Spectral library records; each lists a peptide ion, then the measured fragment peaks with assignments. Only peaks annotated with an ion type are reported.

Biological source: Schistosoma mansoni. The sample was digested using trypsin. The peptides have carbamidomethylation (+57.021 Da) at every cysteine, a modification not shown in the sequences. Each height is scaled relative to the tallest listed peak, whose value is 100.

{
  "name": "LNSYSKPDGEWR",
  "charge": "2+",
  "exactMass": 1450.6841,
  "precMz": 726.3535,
  "msms": [[136.076, 100.0, "imm(Y)"], [175.119, 9.5, "y1"], [228.134, 26.1, "b2"], [297.156, 9.8, "b3-H2O"], [315.167, 25.4, "b3"], [361.199, 24.4, "y2"], [547.263, 30.1, "y4"], [759.340, 98.6, "y6"], [974.469, 54.6, "y8"], [1224.557, 17.7, "y10"]]
}
P(correct): 90%

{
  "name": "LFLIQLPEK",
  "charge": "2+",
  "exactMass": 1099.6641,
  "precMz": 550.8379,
  "msms": [[84.045, 8.3, "imm(E-H2O)"], [84.081, 13.1, "imm(K-NH3)"], [86.097, 100.0, "imm(L/I)"], [101.071, 6.2, "imm(Q)"], [120.081, 64.6, "imm(F)"], [129.102, 15.0, "y1-H2O"], [130.086, 7.6, "y1-NH3"], [147.112, 8.5, "y1"], [183.149, 6.7, "int LP-CO"], [199.107, 2.8, "int PE-CO"], [199.180, 9.2, "int LI-CO"], [211.144, 4.3, "int LP"], [227.102, 6.0, "int PE"], [227.175, 5.8, "int LI"], [233.164, 28.7, "a2"], [242.149, 5.4, "int IQ"], [261.159, 15.0, "b2"], [276.155, 2.8, "y2"], [355.233, 10.1, "int LIQ"], [373.207, 30.2, "y3"], [486.291, 4.9, "y4"], [597.325, 3.3, "y5-NH3"], [614.349, 2.3, "y5"], [727.439, 3.8, "y6"], [840.522, 4.9, "y7"]]
}
P(correct): 99%